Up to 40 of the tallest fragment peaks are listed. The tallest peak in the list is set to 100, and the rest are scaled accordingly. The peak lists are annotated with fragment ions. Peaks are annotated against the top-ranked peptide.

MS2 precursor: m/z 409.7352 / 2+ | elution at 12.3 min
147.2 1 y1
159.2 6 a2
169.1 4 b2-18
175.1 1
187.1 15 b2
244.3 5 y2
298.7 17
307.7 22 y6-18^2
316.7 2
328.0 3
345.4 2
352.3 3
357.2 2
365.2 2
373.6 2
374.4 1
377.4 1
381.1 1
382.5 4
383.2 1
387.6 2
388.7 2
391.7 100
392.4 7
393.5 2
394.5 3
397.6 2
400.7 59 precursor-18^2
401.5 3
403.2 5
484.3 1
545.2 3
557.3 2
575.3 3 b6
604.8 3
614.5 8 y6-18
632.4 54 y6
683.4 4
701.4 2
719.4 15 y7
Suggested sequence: VSSSTLPK
Confidence: 0.99
Modifications: none; Formula: C35H63N9O13; Monoisotopic mass: 817.4545 Da; Error: +1.6 ppm; Backbone bonds with an ion: 4 of 7; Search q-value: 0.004; Precursor neutral mass: 817.456 Da

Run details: The sample was prepared from Magallana gigas. Sample conditions: material: gill mitochondria. Enzyme: trypsin. Which fragmentation method? CID. Expect fragment mass errors of up to 0.5 m/z.